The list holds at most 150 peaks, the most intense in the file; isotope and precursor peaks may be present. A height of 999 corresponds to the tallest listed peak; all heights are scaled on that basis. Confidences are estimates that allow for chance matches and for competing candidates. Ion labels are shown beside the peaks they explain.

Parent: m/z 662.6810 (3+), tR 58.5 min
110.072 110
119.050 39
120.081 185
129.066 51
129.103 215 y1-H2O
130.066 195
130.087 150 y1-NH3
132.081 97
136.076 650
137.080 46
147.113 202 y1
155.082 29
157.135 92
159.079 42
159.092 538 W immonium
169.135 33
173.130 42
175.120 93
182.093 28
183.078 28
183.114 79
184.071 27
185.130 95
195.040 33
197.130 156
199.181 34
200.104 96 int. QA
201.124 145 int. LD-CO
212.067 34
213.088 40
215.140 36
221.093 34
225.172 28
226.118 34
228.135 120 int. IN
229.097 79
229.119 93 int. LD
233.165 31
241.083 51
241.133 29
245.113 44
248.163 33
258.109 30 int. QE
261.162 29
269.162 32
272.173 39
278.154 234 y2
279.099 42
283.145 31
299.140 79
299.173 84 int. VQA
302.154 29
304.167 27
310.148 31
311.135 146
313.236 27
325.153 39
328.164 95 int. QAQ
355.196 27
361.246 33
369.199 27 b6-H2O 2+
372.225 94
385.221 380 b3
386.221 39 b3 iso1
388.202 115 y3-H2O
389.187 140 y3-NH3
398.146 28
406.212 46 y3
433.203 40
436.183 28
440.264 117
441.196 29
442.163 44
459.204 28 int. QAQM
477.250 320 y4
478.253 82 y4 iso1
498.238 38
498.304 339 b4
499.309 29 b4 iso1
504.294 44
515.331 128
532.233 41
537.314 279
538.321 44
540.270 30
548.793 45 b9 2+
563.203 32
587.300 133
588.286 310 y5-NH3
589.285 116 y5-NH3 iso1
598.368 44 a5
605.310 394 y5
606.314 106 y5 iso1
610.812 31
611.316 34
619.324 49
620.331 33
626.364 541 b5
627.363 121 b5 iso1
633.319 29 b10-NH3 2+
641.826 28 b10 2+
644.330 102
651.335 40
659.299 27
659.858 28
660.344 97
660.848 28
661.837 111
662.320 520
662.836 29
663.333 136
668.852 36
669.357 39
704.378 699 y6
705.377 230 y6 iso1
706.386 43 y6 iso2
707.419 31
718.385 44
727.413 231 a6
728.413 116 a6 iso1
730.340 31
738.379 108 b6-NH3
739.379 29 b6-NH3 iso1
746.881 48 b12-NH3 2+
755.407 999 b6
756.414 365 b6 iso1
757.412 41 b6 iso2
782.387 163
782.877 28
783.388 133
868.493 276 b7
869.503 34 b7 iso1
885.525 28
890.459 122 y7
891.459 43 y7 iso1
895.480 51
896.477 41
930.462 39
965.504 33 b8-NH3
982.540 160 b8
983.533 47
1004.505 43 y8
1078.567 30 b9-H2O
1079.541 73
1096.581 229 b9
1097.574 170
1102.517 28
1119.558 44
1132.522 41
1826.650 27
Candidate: RLDLQEINNWVQAQMK (99%)
Modifications: none
Elemental formula: C86H140N26O26S
Monoisotopic mass: 1985.0153 Da
Share of listed intensity explained: 57%
Organism: Homo sapiens
Measured neutral mass: 1985.021 Da

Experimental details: Organism: Homo sapiens. Acquired with HCD fragmentation.